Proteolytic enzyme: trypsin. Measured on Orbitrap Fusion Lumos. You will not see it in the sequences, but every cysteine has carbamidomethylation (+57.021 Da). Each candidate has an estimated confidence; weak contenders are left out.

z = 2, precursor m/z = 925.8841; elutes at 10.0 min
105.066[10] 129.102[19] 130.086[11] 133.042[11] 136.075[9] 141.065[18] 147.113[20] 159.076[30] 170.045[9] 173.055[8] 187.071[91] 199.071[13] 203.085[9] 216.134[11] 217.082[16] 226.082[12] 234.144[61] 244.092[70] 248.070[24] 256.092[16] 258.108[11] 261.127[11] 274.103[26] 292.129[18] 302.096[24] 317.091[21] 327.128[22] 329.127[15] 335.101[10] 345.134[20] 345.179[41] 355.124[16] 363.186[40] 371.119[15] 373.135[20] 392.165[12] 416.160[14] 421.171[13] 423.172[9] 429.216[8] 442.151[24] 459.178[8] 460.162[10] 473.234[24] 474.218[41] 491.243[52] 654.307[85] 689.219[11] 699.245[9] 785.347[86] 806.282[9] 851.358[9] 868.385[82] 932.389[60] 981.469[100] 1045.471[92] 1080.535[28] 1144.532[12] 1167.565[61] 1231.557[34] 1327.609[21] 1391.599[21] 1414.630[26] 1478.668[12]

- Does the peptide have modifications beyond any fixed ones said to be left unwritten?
  Yep: oxidation on M10.

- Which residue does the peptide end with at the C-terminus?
  K, lysine.

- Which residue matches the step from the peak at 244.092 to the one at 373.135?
  That is a gap of 129.043, so it matches glutamate (E) (residue mass 129.043).

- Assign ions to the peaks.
  981.469 y8-CH4SO
1045.471 y8
187.071 b2
785.347 y6
654.307 y5
868.385 y7-CH4SO
244.092 b3
1167.565 y10-CH4SO
234.144 y2
932.389 y7
491.243 y4
345.179 y3-H2O
474.218 y4-NH3
363.186 y3
1231.557 y10
159.076 a2
1080.535 y9-CH4SO
274.103 internal GES
1414.630 y12-CH4SO
442.151 b5-H2O
473.234 y4-H2O
248.070 internal SC
302.096 internal DGE
317.091 internal SCS-H2O
1391.599 y11
147.113 y1
373.135 b4
129.102 y1-H2O
292.129 internal YQ
256.092 internal GES-H2O
217.082 internal ES
355.124 b4-H2O
199.071 internal ES-H2O
421.171 internal YQE
1144.532 y9
226.082 b3-H2O
392.165 internal LM[Oxidation]M
258.108 internal QE
689.219 b7-H2O
216.134 y2-H2O
130.086 y1-NH3
261.127 internal LM[Oxidation]
133.042 imm. C(cam)
335.101 internal SCS
460.162 b5
136.075 imm. Y
173.055 internal DG

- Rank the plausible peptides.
  1. ADGESCSVLM[Oxidation]MYQESK (very strong)